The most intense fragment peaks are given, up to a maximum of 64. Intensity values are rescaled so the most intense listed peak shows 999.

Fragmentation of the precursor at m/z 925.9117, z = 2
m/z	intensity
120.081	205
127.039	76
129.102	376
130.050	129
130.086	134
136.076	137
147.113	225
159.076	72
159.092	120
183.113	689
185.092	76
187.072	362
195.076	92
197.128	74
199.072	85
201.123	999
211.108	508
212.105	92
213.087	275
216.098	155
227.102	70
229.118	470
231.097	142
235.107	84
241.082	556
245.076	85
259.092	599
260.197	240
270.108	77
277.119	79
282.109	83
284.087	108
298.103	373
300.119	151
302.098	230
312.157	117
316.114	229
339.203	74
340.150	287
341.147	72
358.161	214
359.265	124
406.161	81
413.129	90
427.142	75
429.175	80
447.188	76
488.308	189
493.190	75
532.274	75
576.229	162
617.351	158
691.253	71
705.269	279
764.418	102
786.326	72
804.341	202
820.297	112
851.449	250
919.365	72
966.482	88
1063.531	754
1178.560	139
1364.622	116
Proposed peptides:
- EVEEGEDPDSFEEVLK | almost certain, 99%
Mods: none
Calculated monoisotopic mass: 1849.8105 Da
Mass error: -0.9 ppm
Share of listed intensity explained: 78%
Backbone bonds with an ion: 13 of 15
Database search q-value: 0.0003
Precursor neutral mass: 1849.809 Da
Order not fixed by the main ion series: E1-V2, G5-E6
Fragment annotation:
120.081	205	Imm-F
127.039	76	none
129.102	376	y1-H2O
130.050	129	none
130.086	134	y1-NH3
136.076	137	none
147.113	225	y1
159.076	72	internal-EG-CO
159.092	120	none
183.113	689	none
185.092	76	internal-DP-CO
187.072	362	internal-EG
195.076	92	none
197.128	74	none
199.072	85	none
201.123	999	a2
211.108	508	b2-H2O
212.105	92	none
213.087	275	internal-DP
216.098	155	none
227.102	70	none
229.118	470	b2
231.097	142	internal-EE-CO
235.107	84	internal-SF
241.082	556	internal-EE-H2O
245.076	85	internal-ED
259.092	599	internal-EE
260.197	240	y2
270.108	77	none
277.119	79	internal-FE
282.109	83	internal-PDS-H2O
284.087	108	internal-GED-H2O
298.103	373	internal-EEG-H2O
300.119	151	internal-PDS
302.098	230	internal-GED
312.157	117	none
316.114	229	internal-EEG
339.203	74	none
340.150	287	b3-H2O
341.147	72	none
358.161	214	b3
359.265	124	y3
406.161	81	internal-FEE
413.129	90	none
427.142	75	none
429.175	80	none
447.188	76	internal-PDSF
488.308	189	y4
493.190	75	internal-SFEE
532.274	75	y9 2+
576.229	162	internal-PDSFE
617.351	158	y5
691.253	71	none
705.269	279	internal-PDSFEE
764.418	102	y6
786.326	72	none
804.341	202	none
820.297	112	none
851.449	250	y7
919.365	72	none
966.482	88	y8
1063.531	754	y9
1178.560	139	y10
1364.622	116	y12

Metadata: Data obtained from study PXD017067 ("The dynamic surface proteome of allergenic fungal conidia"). Conditions of this sample: organism: Alternaria alternata; material: resting conidia. Proteins were proteolysed with trypsin. The instrument in this experiment was Q Exactive.